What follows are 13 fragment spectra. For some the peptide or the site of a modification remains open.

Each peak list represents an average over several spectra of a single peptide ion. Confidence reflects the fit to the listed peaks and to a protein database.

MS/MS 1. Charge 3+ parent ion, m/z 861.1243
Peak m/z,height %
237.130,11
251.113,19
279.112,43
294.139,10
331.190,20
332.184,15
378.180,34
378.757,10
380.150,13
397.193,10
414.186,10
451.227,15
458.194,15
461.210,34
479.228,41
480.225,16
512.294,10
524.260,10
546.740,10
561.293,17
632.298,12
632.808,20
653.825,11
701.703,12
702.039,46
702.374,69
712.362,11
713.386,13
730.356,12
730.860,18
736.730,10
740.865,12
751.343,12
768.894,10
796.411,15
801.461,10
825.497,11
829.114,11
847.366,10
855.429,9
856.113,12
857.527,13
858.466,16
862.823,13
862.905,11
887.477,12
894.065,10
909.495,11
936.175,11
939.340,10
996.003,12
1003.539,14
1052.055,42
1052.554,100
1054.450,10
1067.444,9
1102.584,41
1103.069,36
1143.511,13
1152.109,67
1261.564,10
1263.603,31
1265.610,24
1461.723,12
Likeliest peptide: FMVTPSTLLILDEPTNHLDIPSK, 90%
PTMs: none; Molecular formula: C117H189N27O36S
Peaks accounted for:
251.113 → a2
279.112 → b2
331.190 → y3
378.180 → b3
451.227 → a4
461.210 → b4-H2O
479.228 → b4
480.225 → b4 M+1
512.294 → int(PSTLL)
561.293 → y10^2
730.860 → y13-H2O^2
796.411 → y14^2
855.429 → prec-NH3^3
909.495 → y16^2
1003.539 → y18^2
1052.055 → y19^2
1052.554 → y19^2 M+1
1102.584 → y20^2
1103.069 → y20^2 M+1
1152.109 → y21^2
1461.723 → y13-NH3

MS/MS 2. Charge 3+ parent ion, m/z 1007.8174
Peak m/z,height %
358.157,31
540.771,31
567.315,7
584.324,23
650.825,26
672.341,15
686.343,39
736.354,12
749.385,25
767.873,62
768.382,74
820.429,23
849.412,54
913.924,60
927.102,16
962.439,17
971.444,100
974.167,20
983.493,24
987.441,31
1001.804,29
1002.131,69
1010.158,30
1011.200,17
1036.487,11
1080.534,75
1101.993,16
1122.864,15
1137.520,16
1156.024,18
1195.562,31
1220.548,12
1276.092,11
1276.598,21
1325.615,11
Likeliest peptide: ELDILQTVHHNAYYEDPYAQEFGIR, 99%
PTMs: none; Molecular formula: C137H197N35O43
Peaks accounted for:
358.157 → b3
540.771 → y9^2
584.324 → b5
650.825 → b11^2
686.343 → b12^2
749.385 → y6
767.873 → b13^2
768.382 → b13^2 M+1
820.429 → y7
849.412 → b14^2
913.924 → b15^2
927.102 → y23^3
962.439 → b16-H2O^2
971.444 → b16^2
983.493 → y8
1001.804 → prec-H2O^3
1002.131 → prec-NH3^3
1080.534 → y9
1195.562 → y10
1276.092 → y21^2
1276.598 → y21^2 M+1

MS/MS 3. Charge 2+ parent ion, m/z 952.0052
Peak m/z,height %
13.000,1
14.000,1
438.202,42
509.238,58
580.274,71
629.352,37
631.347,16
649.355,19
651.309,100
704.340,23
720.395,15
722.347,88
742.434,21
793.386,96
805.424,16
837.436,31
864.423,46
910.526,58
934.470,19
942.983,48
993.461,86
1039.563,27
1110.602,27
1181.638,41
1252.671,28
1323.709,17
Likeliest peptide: GHTAAAAAAAAEPALGLTKPN, 99%
PTMs: none; Molecular formula: C82H135N25O27
Peaks accounted for:
438.202 → b5
509.238 → b6
580.274 → b7
629.352 → y6
651.309 → b8
704.340 → b9-H2O
722.347 → b9
742.434 → y7
793.386 → b10
837.436 → b19^2
864.423 → b11
910.526 → y9
942.983 → prec-H2O^2
993.461 → b12
1039.563 → y10
1110.602 → y11
1181.638 → y12
1252.671 → y13
1323.709 → y14

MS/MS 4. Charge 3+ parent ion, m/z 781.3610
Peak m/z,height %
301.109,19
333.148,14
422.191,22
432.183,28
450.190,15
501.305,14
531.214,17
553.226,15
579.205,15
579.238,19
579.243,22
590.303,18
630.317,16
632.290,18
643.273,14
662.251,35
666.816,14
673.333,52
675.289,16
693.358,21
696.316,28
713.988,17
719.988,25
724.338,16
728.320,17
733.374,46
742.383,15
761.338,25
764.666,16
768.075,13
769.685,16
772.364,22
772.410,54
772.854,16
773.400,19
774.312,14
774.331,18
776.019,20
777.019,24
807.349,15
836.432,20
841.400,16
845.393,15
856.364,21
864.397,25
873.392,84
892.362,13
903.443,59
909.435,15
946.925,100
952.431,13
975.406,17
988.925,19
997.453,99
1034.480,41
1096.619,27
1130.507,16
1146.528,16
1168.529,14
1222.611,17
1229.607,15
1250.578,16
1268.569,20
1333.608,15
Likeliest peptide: GAGYTFGQDISEQFNHTNN(deam)LK, 45%; GAGYTFGQDISEQFNHTN(deam)NLK, 40%
The peaks do not settle the modification site.
Peaks accounted for (top candidate):
301.109 → int(GQD)
333.148 → int(FGQ)
422.191 → a5
432.183 → b5-H2O
450.190 → b5
579.243 → b6-H2O
590.303 → y5
841.400 → y7
873.392 → y15^2
946.925 → y16^2
975.406 → b18-H2O^2
997.453 → y17^2

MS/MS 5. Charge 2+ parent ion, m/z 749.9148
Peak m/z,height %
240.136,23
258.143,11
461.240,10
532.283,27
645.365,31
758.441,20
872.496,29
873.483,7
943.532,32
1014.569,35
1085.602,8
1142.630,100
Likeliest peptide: GISVGAAANLLAAGGEK, 99%
PTMs: none; Molecular formula: C64H111N19O22
Peaks accounted for:
240.136 → b3-H2O
258.143 → b3
461.240 → y5
532.283 → y6
645.365 → y7
758.441 → y8
872.496 → y9
943.532 → y10
1014.569 → y11
1085.602 → y12
1142.630 → y13

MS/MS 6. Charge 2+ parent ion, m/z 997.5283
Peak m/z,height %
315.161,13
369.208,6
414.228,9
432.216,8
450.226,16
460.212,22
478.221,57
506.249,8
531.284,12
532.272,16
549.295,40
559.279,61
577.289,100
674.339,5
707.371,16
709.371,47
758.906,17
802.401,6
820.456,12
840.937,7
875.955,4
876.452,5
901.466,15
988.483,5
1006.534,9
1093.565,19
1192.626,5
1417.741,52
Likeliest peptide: GSVAYVPQVSWIFNATVR, 99%
PTMs: none; Molecular formula: C93H140N24O25
Peaks accounted for:
315.161 → b4
450.226 → a5
460.212 → b5-H2O
478.221 → b5
549.295 → a6
559.279 → b6-H2O
577.289 → b6
674.339 → b7
707.371 → y6
709.371 → y12^2
758.906 → y13^2
802.401 → b8
820.456 → y7
875.955 → y15^2
876.452 → y15^2 M+1
901.466 → b9
988.483 → b10
1006.534 → y8
1093.565 → y9
1192.626 → y10
1417.741 → y12

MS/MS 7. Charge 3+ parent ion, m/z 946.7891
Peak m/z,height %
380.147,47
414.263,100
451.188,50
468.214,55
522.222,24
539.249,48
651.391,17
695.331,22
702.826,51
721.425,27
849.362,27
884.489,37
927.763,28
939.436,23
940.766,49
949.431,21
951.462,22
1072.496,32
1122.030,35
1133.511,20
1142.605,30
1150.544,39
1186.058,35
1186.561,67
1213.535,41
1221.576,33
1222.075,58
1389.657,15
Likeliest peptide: GPNGAAAGVGAQHSQC(cam)YAAWYAHVPGLK, 90%
PTMs: carbamidomethylation on C16; Molecular formula: C126H184N38O36S
Peaks accounted for:
380.147 → b5-NH3
414.263 → y4
451.188 → b6-NH3
468.214 → b6
522.222 → b7-NH3
539.249 → b7
695.331 → b9
721.425 → y7
849.362 → b18^2
884.489 → y8
927.763 → y27^3
940.766 → prec-H2O^3
951.462 → b12
1072.496 → y19^2
1122.030 → y20^2
1150.544 → y21^2
1186.058 → y22^2
1186.561 → y22^2 M+1
1221.576 → y23^2
1222.075 → y23^2 M+1

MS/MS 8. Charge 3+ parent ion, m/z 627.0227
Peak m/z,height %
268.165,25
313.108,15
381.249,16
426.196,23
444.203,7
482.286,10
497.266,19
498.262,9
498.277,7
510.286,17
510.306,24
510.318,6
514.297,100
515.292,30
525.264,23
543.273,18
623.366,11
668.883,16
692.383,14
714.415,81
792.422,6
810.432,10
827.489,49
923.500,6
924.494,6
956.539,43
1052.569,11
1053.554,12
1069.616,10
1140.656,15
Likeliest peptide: GDGTLVPVAIELSLPELR, 90%
PTMs: none; Molecular formula: C84H143N21O27
Peaks accounted for:
268.165 → int(PVA)
313.108 → b4-H2O
381.249 → int(PVAI)
426.196 → b5-H2O
444.203 → b5
497.266 → y4-NH3
498.262 → y4-NH3 M+1
498.277 → y4-NH3 M+1
510.286 → int(PVAIE)
514.297 → y4
515.292 → y4 M+1
525.264 → b6-H2O
543.273 → b6
623.366 → int(PVAIEL)
668.883 → y12^2
714.415 → y6
792.422 → b9-H2O
810.432 → b9
827.489 → y7
923.500 → b10
924.494 → b10 M+1
956.539 → y8
1052.569 → b11
1069.616 → y9
1140.656 → y10

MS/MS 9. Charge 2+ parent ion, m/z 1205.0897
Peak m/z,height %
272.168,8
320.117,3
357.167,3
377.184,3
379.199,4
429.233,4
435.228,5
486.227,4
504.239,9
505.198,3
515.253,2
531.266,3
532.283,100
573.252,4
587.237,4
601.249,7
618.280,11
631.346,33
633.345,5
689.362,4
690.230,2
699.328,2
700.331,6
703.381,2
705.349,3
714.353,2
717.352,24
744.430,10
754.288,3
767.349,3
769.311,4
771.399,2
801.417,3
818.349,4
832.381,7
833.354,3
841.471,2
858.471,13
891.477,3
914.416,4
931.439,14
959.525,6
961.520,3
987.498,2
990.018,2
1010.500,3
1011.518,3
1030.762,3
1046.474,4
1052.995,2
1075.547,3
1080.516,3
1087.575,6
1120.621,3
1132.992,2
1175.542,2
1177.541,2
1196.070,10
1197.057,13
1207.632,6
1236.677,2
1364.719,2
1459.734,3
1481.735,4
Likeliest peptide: FDGALNVDVN(deam)EFQTNLVPYPR, 98%
PTMs: deamidation on N10; Molecular formula: C109H161N27O35
Peaks accounted for:
272.168 → y2
320.117 → b3
357.167 → int(DGAL)
435.228 → y3
486.227 → b5-H2O
504.239 → b5
515.253 → y4-NH3
532.283 → y4
601.249 → b6-NH3
618.280 → b6
631.346 → y5
689.362 → a7
699.328 → b7-H2O
700.331 → b7-NH3
717.352 → b7
744.430 → y6
832.381 → b8
858.471 → y7
914.416 → b9-NH3
931.439 → b9
959.525 → y8
1046.474 → b10
1087.575 → y9
1196.070 → prec-H2O^2

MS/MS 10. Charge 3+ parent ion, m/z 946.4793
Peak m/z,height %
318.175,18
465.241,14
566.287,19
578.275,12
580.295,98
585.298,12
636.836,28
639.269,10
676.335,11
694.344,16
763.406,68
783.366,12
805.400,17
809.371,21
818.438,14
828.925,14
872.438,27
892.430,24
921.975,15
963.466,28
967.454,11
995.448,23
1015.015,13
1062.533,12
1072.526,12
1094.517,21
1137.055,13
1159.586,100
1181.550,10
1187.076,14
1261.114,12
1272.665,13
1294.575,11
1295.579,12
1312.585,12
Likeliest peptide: GIFFTQDWVSMPGVIPVASGGIHVWH, 99%
PTMs: none; Molecular formula: C135H193N33O33S; From protein: Ribulose bisphosphate carboxylase large chain (rbcL, P00874); Location: 361-386
Peaks accounted for:
318.175 → b3
465.241 → b4
566.287 → b5
578.275 → y4
580.295 → y11^2
636.836 → y12^2
676.335 → b6-H2O
694.344 → b6
763.406 → y15^2
805.400 → y7
809.371 → b7
828.925 → y16^2
872.438 → y17^2
892.430 → y8
921.975 → y18^2
963.466 → y9
967.454 → a8
995.448 → b8
1015.015 → y19^2
1062.533 → y10
1072.526 → y20^2
1094.517 → b9
1159.586 → y11
1181.550 → b10
1187.076 → y22^2
1272.665 → y12
1294.575 → b11-H2O
1295.579 → b11-H2O M+1
1312.585 → b11

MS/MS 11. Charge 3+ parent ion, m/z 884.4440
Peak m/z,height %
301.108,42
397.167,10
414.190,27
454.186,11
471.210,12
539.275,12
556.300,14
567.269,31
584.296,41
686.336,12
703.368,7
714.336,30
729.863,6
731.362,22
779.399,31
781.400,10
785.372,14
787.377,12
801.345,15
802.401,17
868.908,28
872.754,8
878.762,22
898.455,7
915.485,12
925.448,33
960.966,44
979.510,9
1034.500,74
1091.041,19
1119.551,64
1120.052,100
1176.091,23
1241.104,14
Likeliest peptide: GNELGLFAIYDGHLGDTVPMYLQK, 90%
PTMs: none; Molecular formula: C121H183N29O36S
Peaks accounted for:
301.108 → b3
397.167 → b4-NH3
414.190 → b4
454.186 → b5-NH3
471.210 → b5
556.300 → a6
567.269 → b6-NH3
584.296 → b6
703.368 → a7
714.336 → b7-NH3
729.863 → y13^2
731.362 → b7
779.399 → y6
785.372 → b8-NH3
787.377 → y14^2
802.401 → b8
868.908 → y15^2
878.762 → prec-NH3^3
898.455 → b9-NH3
915.485 → b9
925.448 → y16^2
960.966 → y17^2
979.510 → y8
1034.500 → y18^2
1091.041 → y19^2
1119.551 → y20^2
1120.052 → y20^2 M+1
1176.091 → y21^2

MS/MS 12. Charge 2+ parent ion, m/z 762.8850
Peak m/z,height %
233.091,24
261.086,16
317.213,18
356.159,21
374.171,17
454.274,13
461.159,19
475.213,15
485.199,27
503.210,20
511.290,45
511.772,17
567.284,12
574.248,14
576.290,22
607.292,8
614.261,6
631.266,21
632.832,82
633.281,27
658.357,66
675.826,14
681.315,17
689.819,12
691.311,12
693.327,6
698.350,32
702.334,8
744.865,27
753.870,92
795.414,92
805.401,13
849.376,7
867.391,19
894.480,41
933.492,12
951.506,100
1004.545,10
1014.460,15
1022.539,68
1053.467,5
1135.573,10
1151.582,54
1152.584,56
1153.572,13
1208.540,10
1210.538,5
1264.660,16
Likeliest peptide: EMIEAGVHFGHGIK, 99%
PTMs: none; Molecular formula: C68H105N19O19S; From protein: Small ribosomal subunit protein uS2c (rps2, P16037); Location: 12-25
Peaks accounted for:
233.091 → a2
261.086 → b2
317.213 → y3
356.159 → b3-H2O
374.171 → b3
454.274 → y4
475.213 → a4
485.199 → b4-H2O
503.210 → b4
511.290 → y5
511.772 → y10^2
567.284 → y11-H2O^2
574.248 → b5
576.290 → y11^2
631.266 → b6
632.832 → y12^2
633.281 → b12^2
658.357 → y6
689.819 → b13^2
698.350 → y13^2
753.870 → prec-H2O^2
795.414 → y7
849.376 → b8-H2O
867.391 → b8
894.480 → y8
951.506 → y9
1014.460 → b9
1022.539 → y10
1053.467 → b10-H2O
1151.582 → y11
1152.584 → y11 M+1
1153.572 → y11 M+2
1208.540 → b11
1264.660 → y12

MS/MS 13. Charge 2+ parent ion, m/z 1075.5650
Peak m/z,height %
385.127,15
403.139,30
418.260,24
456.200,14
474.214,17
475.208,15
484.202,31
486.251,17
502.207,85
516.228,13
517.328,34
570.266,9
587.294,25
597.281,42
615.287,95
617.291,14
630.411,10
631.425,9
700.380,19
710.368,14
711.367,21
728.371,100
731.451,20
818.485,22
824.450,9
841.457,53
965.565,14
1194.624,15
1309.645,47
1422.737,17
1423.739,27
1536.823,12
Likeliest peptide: ESADVIILDDNFSTIVTVAK, 99%
PTMs: none; Molecular formula: C95H156N22O34
Peaks accounted for:
385.127 → b4-H2O
403.139 → b4
418.260 → y4
474.214 → a5
484.202 → b5-H2O
502.207 → b5
517.328 → y5
587.294 → a6
597.281 → b6-H2O
615.287 → b6
630.411 → y6
700.380 → a7
710.368 → b7-H2O
728.371 → b7
731.451 → y7
818.485 → y8
841.457 → b8
965.565 → y9
1194.624 → y11
1309.645 → y12
1422.737 → y13
1423.739 → y13 M+1

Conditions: Sample organism: Zea mays. The data were collected using CID fragmentation.